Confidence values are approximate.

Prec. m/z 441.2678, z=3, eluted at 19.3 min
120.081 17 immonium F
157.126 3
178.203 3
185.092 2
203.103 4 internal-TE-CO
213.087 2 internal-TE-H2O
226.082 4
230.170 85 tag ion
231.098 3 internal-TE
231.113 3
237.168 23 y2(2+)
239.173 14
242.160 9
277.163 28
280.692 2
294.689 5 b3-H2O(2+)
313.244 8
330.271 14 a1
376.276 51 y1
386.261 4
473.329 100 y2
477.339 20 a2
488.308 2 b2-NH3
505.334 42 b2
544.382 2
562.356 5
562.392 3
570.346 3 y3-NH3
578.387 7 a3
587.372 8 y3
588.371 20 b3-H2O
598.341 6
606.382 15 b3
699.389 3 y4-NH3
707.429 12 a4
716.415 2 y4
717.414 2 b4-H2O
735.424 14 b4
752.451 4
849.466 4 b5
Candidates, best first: {"K[TMT6plex]FTENPK[TMT6plex]": 0.80}
Observed mass: 1320.782 Da

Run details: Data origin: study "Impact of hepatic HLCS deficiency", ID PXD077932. The sample under study is from Mus musculus. Sample conditions: run type: fraction series; material: liver; genotype: Hlcs floxed; time: 24 h fasted; tmt mix: eGFP-injected control and iCre-injected Hlcs liver knockout; fraction: 2. Proteolysis was carried out with trypsin. Note that the data were acquired on Orbitrap Fusion Lumos with HCD fragmentation.